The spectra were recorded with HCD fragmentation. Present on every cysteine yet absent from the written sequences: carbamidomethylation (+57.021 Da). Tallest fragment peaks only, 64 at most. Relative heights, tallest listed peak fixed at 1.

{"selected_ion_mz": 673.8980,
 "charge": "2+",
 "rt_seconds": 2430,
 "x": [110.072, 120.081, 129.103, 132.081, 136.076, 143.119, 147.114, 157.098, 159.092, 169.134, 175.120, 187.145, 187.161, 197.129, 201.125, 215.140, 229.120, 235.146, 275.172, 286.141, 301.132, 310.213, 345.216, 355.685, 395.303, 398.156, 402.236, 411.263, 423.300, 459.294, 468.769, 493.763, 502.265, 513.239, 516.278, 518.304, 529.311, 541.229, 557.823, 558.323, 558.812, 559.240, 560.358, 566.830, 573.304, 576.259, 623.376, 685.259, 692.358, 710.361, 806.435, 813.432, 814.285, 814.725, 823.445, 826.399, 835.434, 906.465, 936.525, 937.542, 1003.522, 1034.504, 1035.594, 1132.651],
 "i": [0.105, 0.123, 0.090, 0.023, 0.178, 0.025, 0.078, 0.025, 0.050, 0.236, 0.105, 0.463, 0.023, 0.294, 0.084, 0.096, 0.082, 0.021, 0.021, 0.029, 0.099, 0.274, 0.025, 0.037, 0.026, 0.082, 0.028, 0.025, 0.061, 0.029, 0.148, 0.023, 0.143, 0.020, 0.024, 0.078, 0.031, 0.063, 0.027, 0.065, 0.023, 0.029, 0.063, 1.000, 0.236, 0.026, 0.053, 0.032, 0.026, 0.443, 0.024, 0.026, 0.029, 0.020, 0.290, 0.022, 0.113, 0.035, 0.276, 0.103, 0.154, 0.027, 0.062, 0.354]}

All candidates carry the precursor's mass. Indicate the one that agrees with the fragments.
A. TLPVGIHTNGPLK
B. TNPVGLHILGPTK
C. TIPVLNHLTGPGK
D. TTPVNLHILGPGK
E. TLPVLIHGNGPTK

It is E, TLPVLIHGNGPTK. Matched b and y ions per candidate: 10 for A, 4 for B, 11 for C, 2 for D and 17 for E.

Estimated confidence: 0.99
Fragment annotation:
m/z 110.072: immonium H
m/z 129.103: y1-H2O+
m/z 147.114: y1+
m/z 187.145: a2+
m/z 197.129: b2-H2O+
m/z 215.140: b2+
m/z 310.213: int. LPV
m/z 345.216: y3+
m/z 355.685: y7++
m/z 402.236: y4+
m/z 411.263: b4+
m/z 423.300: int. LPVL
m/z 468.769: y9++
m/z 516.278: y5+
m/z 518.304: y10++
m/z 557.823: y11-H2O++
m/z 558.323: y11-NH3++
m/z 560.358: int. PVLIH
m/z 566.830: y11++
m/z 573.304: y6+
m/z 623.376: y12++
m/z 692.358: y7-H2O+
m/z 710.361: y7+
m/z 823.445: y8+
m/z 936.525: y9+
m/z 1035.594: y10+
m/z 1132.651: y11+